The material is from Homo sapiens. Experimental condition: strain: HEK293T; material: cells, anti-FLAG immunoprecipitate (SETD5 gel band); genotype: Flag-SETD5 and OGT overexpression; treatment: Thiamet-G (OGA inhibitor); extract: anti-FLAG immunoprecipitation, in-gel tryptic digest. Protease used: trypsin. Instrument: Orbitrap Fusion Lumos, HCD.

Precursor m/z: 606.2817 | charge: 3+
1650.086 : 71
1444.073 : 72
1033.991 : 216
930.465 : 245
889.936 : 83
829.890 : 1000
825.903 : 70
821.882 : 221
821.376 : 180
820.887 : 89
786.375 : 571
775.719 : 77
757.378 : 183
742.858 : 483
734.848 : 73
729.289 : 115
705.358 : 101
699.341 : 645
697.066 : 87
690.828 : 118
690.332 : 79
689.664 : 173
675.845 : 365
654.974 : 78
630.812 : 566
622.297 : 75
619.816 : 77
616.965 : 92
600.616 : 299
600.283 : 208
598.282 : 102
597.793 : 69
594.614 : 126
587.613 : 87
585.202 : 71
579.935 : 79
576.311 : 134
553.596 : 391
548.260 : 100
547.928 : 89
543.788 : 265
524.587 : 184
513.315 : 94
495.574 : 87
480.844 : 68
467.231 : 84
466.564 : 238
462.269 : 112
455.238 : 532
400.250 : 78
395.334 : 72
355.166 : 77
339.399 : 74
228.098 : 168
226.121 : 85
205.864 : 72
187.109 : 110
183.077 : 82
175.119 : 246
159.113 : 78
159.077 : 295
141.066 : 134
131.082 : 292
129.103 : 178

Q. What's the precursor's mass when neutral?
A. With 1.00728 as the proton mass, (m/z − 1.00728) × 3 = 1815.823 Da.

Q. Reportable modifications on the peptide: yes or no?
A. Yes, the peptide has propionamide on C7.

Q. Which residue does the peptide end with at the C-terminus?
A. Arginine, symbol R.

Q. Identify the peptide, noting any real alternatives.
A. GTSSSHC[Propionamide]RPQENISSR, fairly high, 90%

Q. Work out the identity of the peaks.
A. 175.119: y1 +R, 462.269: y4 +ISS, 576.311: y5 +N, 705.358: y6 +E, 930.465: y8 +PQ, 543.788: y9(2+) +R, 630.812: y10(2+) +C[Propionamide], 699.341: y11(2+) +H, 742.858: y12(2+) +S, 786.375: y13(2+) +S, 524.587: y13(3+), 829.890: y14(2+) +S, 553.596: y14(3+), 159.077: b2 +GT, 622.297: y10-17(2+), 690.332: y11-18(2+), 690.828: y11-17(2+), 820.887: y14-18(2+), 821.376: y14-17(2+), 141.066: b2-18, 228.098: b3-18, 131.082: a2, 600.283: p-18(3+), 600.616: p-17(3+), 226.121: internal PQ, 821.882: y14-17(2+)+i